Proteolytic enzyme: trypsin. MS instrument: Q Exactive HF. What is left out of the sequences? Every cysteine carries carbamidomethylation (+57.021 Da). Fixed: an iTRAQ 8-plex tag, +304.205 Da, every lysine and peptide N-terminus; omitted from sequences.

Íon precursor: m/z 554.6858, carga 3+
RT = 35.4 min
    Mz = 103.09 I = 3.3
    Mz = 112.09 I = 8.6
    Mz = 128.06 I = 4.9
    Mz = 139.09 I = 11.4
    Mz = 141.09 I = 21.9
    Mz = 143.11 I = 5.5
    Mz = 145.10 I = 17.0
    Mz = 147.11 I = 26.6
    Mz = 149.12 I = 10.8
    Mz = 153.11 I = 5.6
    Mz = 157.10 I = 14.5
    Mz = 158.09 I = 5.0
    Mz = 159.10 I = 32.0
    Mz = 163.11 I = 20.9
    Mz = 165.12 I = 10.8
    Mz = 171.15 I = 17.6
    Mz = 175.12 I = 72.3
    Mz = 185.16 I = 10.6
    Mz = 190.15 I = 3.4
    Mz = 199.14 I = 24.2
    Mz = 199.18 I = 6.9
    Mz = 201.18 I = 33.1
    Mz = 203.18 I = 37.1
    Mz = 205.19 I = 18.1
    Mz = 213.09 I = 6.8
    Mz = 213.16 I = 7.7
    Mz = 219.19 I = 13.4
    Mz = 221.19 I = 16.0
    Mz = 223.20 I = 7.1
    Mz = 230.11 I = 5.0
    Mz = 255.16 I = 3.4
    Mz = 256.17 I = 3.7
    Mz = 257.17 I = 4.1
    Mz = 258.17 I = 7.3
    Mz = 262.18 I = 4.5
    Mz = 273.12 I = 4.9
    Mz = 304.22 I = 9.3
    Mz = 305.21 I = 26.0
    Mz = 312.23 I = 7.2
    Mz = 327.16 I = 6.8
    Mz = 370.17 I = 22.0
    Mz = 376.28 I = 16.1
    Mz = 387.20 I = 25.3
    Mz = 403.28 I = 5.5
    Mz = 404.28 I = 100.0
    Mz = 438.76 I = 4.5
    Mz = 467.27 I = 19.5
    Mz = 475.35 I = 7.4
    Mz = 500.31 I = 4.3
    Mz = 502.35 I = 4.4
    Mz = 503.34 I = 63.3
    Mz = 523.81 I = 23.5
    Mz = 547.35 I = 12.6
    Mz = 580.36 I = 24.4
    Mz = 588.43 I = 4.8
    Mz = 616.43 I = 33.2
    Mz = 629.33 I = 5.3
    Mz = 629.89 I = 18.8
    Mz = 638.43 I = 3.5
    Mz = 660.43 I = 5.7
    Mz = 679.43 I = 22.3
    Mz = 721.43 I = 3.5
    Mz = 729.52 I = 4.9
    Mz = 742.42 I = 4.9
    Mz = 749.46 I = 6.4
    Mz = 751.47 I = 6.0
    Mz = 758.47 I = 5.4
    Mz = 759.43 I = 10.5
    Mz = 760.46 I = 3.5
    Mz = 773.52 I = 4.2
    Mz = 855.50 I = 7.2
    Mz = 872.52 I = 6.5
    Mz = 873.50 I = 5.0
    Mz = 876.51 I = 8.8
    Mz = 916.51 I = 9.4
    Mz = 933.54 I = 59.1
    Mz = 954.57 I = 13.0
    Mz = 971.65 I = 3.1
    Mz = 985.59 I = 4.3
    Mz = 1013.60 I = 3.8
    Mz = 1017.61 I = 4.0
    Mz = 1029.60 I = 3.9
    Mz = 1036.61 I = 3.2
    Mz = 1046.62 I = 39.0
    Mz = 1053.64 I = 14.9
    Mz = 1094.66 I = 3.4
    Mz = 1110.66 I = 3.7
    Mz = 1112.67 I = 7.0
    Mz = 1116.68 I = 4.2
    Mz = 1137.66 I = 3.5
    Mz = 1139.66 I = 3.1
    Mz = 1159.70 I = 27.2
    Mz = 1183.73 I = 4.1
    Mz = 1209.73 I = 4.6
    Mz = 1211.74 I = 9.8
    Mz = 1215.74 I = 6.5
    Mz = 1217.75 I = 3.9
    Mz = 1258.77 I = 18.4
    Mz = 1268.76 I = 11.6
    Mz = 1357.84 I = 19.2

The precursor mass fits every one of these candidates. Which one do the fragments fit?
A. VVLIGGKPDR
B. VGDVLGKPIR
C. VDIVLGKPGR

Answer: A

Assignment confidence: 99%
Peak annotations:
ion	m/z
b1	404.28
y1	175.12
b2	503.34
y6	933.54
y7	1046.62
b3	616.43
y8	1159.70
y3	387.20
y8^2	580.36
y7^2	523.81
y3-17	370.17
y6^2	467.27
y9^2	629.89
y9	1258.77
a1	376.28
internal GGK	547.35
internal VL-28	185.16
y6-17	916.51
y5	876.51
R-17 immonium	112.09
internal VL	213.16
a2	475.35
internal PD	213.09
internal IGGK	660.43
y1-17	158.09
y2-17	273.12
b4	729.52
a3	588.43
y5^2	438.76
y7-17	1029.60
b7^2	638.43